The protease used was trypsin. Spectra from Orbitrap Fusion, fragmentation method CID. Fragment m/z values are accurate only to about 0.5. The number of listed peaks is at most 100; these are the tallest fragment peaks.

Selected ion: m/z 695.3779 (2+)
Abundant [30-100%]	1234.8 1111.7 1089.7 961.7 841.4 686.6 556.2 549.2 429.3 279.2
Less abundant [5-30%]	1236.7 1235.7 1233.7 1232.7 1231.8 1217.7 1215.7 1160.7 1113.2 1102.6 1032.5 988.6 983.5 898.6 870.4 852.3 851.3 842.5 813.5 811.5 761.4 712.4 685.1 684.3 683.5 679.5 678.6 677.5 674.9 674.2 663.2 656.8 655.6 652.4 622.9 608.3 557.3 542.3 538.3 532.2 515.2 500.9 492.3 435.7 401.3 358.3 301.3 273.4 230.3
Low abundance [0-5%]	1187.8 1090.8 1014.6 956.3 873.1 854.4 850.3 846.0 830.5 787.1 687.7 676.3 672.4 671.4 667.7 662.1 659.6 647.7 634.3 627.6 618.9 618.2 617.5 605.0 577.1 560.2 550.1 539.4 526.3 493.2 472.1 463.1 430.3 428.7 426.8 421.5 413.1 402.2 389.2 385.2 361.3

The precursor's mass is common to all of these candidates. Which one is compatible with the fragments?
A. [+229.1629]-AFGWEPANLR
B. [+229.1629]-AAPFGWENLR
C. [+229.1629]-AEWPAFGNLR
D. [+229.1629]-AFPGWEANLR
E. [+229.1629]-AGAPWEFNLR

E fits best.

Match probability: 99%
Annotated peaks: 273.4 -> a1; 301.3 -> b1; 358.3 -> b2; 401.3 -> a3; 429.3 -> b3; 430.3 -> b3 isotope; 549.2 -> y4; 550.1 -> y4 isotope; 686.6 -> prec-H2O²⁺; 712.4 -> b5; 813.5 -> a6; 841.4 -> b6; 842.5 -> b6 isotope; 961.7 -> y7; 988.6 -> b7; 1014.6 -> y8-H2O; 1032.5 -> y8; 1089.7 -> y9; 1090.8 -> y9 isotope; 1102.6 -> b8; 1215.7 -> b9